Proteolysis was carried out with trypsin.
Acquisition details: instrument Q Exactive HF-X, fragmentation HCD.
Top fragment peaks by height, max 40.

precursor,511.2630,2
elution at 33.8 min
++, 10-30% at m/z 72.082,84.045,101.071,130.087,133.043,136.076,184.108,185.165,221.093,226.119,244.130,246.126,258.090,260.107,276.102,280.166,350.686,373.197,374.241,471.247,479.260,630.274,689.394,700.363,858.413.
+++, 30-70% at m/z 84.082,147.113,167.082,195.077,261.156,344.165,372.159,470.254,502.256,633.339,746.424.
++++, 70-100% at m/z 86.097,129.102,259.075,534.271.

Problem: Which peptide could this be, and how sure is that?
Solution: {"QM[+15.9949]IVC[+57.0215]INK": 0.99}

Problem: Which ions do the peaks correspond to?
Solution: V immonium = 72.08, Q-NH3 immonium = 84.05, K-NH3 immonium = 84.08, L/I immonium = 86.10, a1 = 101.07, y1-H2O = 129.10, y1-NH3 = 130.09, C(cam) immonium = 133.04, y1 = 147.11, y2-NH3 = 244.13, b2-H2O = 258.09, b2-NH3 = 259.08, VC[+57.0215] internal = 260.11, y2 = 261.16, b2 = 276.10, b3-NH3 = 372.16, y3 = 374.24, parent-CH4SO 2+ = 479.26, parent-H2O 2+ = 502.26, y4 = 534.27, b5-H2O = 630.27, y5 = 633.34, y6 = 746.42

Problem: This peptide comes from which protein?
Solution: Elongation factor 1-alpha (EEF1A2, D7FZS6), residues 147 to 154.